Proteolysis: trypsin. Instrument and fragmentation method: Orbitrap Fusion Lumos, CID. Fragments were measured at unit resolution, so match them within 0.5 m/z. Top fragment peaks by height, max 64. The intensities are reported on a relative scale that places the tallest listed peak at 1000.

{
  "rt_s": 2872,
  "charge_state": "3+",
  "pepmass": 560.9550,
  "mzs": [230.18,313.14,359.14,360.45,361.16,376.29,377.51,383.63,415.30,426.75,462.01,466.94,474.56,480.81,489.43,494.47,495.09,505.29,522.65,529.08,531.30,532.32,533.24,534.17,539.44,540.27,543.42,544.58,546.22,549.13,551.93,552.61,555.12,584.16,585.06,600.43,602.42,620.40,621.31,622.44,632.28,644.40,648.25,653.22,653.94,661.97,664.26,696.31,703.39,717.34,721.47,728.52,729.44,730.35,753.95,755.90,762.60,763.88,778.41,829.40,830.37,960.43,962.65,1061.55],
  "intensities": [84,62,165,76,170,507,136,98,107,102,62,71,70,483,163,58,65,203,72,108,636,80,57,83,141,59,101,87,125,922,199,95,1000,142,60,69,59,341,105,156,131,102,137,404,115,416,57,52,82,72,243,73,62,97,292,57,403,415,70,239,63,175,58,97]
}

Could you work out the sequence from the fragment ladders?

Charge 3+ and m/z 560.9550 put the neutral mass of the precursor at 1679.843 Da.

From a start of water plus a proton (19.018), the y ions read from the C-terminal end:
y1 376.29: +357.27 = K(+229.16)
y2 505.29: +129.00 = E
y3 620.40: +115.11 = D
y4 721.47: +101.07 = T
MH+ exceeds the last y ion by 959.38, corresponding to a stretch that the mass alone does not identify

b fragments, read from the N-terminus, starting with one proton (1.007):
b1 359.14: +358.13 = E with the terminal +229.16
b3 600.43: +241.29 = a mass that would fit L/I + Q
b5 829.40: +228.97 = a mass that would fit D + N, or Q + T
b6 960.43: +131.03 = M
b7 1061.55: +101.12 = T
The whole peptide (MH+ - H2O) lies 601.29 above the last b ion, matching a stretch that the mass alone does not identify

Sequence with mass gaps: (tmt)-E<gap 241.29><gap 228.97>MTDEK(tmt).

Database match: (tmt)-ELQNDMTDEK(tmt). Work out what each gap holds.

The gap of 241.29 is LQ, calculated 241.143.
The gap of 228.97 is ND, calculated 229.070.
Its calculated mass is 1679.844 Da, and the precursor gives 1679.843.

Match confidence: firm, 99%
Peak assignments: b1 (359.14), y4++ (361.16), y1 (376.29), b5++ (415.30), y5++ (426.75), b6++ (480.81), y2 (505.29), b7++ (531.30), p-H2O+++ (555.12), b3 (600.43), y3 (620.40), y3 iso1 (621.31), b9-H2O++ (644.40), b9++ (653.22), y9++ (661.97), b4-H2O (696.31), y4-H2O (703.39), y4 (721.47), b5 (829.40), b5 iso1 (830.37), b6 (960.43), b7 (1061.55)